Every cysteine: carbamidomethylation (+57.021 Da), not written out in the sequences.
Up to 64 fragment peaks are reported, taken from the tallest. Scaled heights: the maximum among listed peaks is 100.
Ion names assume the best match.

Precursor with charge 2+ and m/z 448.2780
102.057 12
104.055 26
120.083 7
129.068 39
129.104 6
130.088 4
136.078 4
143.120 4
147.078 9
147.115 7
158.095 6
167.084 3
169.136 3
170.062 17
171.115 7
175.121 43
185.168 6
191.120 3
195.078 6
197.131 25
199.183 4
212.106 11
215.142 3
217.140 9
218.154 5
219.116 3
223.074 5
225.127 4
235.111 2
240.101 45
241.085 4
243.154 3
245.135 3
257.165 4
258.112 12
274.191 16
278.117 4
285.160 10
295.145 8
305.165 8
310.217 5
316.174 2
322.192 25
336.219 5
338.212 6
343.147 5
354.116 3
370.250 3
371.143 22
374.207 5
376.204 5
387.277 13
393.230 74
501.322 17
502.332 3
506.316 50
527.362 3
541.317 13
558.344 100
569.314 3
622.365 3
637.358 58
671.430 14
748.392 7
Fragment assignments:
y1 +R 175.121
y2 +V 274.191
y3 +I 387.277
y4 +N 501.322
y5 +G 558.344
y6 +I 671.430
y6++ 336.219
b2 +(-18.01)-EI 225.127
b3 +I 338.212
b6 +GNI 622.365
y1-NH3 158.095
y2-NH3 257.165
y3-NH3 370.250
y5-NH3 541.317
a2 197.131
a3 310.217
int. IGN 285.160
Imm-E 102.057
Best candidate: (-18.01)-EIIGNIVR (75%)
Neutral mass: 894.541 Da

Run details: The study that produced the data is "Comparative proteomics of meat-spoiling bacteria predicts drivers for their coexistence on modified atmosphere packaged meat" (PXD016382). Recorded for this sample: material: bacterial cells; medium: meat simulation medium; time: exponential growth phase. The sample was digested using trypsin. Precursors were fragmented using HCD; instrument: Q Exactive HF-X.